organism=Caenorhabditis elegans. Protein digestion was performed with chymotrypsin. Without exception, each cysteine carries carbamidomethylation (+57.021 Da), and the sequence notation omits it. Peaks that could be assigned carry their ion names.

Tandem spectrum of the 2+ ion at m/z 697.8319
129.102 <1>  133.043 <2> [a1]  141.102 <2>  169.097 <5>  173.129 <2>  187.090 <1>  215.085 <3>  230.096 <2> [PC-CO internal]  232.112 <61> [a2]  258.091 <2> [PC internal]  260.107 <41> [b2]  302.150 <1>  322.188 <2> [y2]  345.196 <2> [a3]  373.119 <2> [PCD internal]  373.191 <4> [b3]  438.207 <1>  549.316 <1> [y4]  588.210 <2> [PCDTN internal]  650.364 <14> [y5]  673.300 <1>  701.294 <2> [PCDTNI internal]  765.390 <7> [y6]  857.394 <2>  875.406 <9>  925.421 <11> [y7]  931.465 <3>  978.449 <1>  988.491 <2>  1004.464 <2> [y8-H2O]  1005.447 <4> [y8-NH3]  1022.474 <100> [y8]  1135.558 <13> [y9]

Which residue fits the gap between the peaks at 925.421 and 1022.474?
The gap equals 97.053 and corresponds to proline (P), which has a residue mass of 97.053.

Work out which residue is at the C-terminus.
Phenylalanine [F].

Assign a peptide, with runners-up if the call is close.
CVIPCDTNIRF - 99%